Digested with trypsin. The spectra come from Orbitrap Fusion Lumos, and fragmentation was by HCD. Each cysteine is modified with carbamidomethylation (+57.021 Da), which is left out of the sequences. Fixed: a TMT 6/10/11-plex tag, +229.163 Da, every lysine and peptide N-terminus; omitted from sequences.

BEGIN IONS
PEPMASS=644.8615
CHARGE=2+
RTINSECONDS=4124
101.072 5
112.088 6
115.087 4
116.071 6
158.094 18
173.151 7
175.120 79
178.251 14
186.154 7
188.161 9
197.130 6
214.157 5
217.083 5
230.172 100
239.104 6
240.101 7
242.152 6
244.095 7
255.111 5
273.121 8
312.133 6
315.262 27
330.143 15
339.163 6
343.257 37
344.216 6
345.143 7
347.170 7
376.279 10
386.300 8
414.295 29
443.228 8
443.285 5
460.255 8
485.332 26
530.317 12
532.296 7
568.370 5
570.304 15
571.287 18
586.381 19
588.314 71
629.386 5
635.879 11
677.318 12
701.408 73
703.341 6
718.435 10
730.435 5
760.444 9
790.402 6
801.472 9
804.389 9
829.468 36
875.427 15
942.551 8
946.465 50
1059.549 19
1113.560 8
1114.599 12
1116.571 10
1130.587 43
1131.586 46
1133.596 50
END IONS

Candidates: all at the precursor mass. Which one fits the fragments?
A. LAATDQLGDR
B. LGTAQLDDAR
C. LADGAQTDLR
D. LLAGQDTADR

The peptide is LAATDQLGDR (A).

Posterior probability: 99%
Peak annotations: Q immonium at 101.072 | R-NH3 immonium at 112.088 | y1-NH3 at 158.094 | y1 at 175.120 | int QL-CO at 214.157 | int TD at 217.083 | tag ion at 230.172 | int QL at 242.152 | int DQ at 244.095 | y2-NH3 at 273.121 | a1 at 315.262 | y3-NH3 at 330.143 | b1 at 343.257 | int TDQ at 345.143 | y3 at 347.170 | a2 at 386.300 | b2 at 414.295 | y4-NH3 at 443.228 | y4 at 460.255 | b3 at 485.332 | b4-H2O at 568.370 | y5-H2O at 570.304 | y5-NH3 at 571.287 | b4 at 586.381 | y5 at 588.314 | b5 at 701.408 | y6 at 703.341 | a6 at 801.472 | y7 at 804.389 | b6 at 829.468 | y8 at 875.427 | b7 at 942.551 | y9 at 946.465 | b9 at 1114.599